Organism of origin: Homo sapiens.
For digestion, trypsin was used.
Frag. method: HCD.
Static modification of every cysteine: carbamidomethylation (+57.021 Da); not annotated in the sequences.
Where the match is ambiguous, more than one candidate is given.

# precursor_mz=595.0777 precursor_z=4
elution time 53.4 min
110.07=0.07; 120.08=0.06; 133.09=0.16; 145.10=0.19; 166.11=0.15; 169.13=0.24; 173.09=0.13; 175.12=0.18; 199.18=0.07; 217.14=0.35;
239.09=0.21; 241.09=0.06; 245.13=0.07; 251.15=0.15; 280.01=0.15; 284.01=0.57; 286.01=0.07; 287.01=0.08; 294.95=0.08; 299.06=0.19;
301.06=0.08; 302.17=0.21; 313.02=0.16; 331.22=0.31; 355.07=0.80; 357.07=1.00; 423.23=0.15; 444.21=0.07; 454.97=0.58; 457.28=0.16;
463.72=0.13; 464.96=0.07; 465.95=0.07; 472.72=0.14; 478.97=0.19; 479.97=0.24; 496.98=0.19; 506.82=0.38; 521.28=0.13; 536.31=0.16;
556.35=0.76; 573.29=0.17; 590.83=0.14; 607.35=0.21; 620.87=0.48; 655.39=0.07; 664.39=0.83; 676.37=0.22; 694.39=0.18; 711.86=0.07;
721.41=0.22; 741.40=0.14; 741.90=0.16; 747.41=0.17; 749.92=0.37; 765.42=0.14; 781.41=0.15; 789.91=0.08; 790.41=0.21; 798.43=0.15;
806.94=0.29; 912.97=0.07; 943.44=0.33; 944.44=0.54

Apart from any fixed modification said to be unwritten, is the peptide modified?
None to report.

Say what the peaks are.
m/z 175.12: y1 +R
m/z 331.22: y2 +R
m/z 166.11: y2(2+)
m/z 457.28: y7(2+)
m/z 506.82: y8(2+) +V
m/z 556.35: y9(2+) +V
m/z 620.87: y10(2+) +E
m/z 664.39: y11(2+) +S
m/z 721.41: y12(2+) +N
m/z 749.92: y13(2+) +G
m/z 806.94: y14(2+) +N
m/z 173.09: b2 +TA
m/z 423.23: b4 +LH
m/z 536.31: b5 +L
m/z 607.35: b6 +A
m/z 694.39: b7 +S
m/z 765.42: b8 +A
m/z 655.39: y5-17
m/z 741.40: y13-17(2+)
m/z 798.43: y14-17(2+)
m/z 912.97: y17-17(2+)
m/z 676.37: b7-18
m/z 747.41: b8-18
m/z 145.10: a2
m/z 251.15: int. LH
m/z 110.07: immonium H
m/z 741.90: y13-17(2+)+i

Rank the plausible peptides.
TALHLASANGNSEVVQLLLDRR
How sure: 0.99

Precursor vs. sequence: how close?
That is an error of -2.4 ppm, since the calculated m/z is 595.0791.

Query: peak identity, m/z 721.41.
Peak at m/z 721.41, assigned y12(2+): the last 12 residues (NSEVVQLLLDRR), charge 2+.

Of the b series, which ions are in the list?
b2, b4, b5, b6, b7 and b8.